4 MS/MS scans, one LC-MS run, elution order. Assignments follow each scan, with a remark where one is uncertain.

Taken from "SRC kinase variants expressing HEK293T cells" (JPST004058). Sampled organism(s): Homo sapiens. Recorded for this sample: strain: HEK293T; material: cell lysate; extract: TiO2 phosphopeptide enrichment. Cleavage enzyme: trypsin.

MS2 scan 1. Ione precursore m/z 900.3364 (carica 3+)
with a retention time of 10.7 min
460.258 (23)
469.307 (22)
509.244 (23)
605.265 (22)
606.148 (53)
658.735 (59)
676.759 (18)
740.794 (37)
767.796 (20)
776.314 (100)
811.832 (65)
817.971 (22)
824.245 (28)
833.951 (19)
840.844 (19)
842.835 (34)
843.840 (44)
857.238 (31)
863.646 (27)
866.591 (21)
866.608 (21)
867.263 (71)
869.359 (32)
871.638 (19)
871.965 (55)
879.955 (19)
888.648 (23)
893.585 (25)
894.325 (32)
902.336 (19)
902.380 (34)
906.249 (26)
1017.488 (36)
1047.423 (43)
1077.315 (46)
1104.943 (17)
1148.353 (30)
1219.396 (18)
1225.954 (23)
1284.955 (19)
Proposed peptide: TDNAGDQHGGGGGGGGGAGAAGGGGGGENY(+79.97)DD
Posterior probability: 60%
Other candidates: none of these (40%)
Assignments: 776.314: b20²⁺ | 811.832: b21²⁺ | 606.148: y4 | 1077.315: y11 | 1047.423: b28²⁺ | 740.794: b19²⁺ | 894.325: precursor-H2O³⁺ | 1148.353: y12 | 906.249: y8 | 1225.954: b30²⁺ | 767.796: b20-NH3²⁺ | 1219.396: y13 | 676.759: b17²⁺

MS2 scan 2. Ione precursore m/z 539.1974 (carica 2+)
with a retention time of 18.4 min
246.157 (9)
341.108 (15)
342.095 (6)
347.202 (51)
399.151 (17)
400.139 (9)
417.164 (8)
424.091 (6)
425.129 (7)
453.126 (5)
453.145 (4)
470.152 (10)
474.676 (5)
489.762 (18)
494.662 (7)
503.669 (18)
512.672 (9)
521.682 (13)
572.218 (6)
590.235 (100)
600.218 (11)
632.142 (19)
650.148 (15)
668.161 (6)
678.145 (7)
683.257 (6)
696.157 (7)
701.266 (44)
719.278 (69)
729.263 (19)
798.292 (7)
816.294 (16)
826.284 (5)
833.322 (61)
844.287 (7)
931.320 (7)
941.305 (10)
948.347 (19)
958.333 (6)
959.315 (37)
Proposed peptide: EDNEY(+79.97)TAR
Posterior probability: 99%
Other candidates: n/a
Precursor error: -0.9 ppm | Order not shown by the fragments: A7-R8
Assignments: 590.235: y4 | 719.278: y5 | 833.322: y6 | 347.202: y3 | 701.266: y5-H2O | 948.347: y7 | 816.294: y6-NH3 | 341.108: b3-H2O | 470.152: b4-H2O | 246.157: y2 | 417.164: y6²⁺ | 931.320: y7-NH3 | 342.095: b3-NH3 | 572.218: y4-H2O | 474.676: y7²⁺

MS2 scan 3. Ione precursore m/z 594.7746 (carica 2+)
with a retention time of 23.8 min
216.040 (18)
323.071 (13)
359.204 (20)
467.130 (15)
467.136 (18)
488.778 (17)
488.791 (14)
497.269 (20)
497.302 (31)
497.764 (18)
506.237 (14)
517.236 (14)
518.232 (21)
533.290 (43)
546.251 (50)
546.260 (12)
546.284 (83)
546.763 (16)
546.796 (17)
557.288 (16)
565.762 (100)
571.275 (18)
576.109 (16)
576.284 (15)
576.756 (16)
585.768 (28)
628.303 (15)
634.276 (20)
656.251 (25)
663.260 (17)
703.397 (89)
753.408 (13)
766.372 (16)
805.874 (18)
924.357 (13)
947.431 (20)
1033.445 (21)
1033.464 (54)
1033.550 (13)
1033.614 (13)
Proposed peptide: GPSY(+79.97)GLSAEVK as its M+1 isotope
Posterior probability: 50%
Other candidates: none of these (50%)
Assignments: 565.762: y10²⁺ | 703.397: y7 | 1033.464: y9 | 533.290: y5 | 585.768: precursor-NH3²⁺ | 467.130: b4-H2O | 517.236: y9²⁺ | 924.357: b9-H2O

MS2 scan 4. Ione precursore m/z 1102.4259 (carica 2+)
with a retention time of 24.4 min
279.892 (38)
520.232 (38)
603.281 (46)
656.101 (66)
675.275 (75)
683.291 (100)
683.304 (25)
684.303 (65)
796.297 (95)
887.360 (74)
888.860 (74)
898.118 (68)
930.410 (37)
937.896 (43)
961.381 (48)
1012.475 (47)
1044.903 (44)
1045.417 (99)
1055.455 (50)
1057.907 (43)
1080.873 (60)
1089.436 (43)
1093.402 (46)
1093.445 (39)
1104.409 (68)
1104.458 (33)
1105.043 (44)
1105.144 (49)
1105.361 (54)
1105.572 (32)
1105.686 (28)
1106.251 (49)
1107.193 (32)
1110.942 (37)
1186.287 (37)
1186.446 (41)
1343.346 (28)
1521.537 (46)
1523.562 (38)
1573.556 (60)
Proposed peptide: DAEDAIY(+79.97)GRN(+0.98)GYDYGQC(+57.02)R
Posterior probability: 65%
Other candidates: none of these (35%)
Assignments: 683.291: y5 | 887.360: y14²⁺ | 961.381: y7 | 1521.537: b13 | 1093.402: precursor-H2O²⁺ | 1044.903: y17²⁺ | 1186.446: b10 | 520.232: y4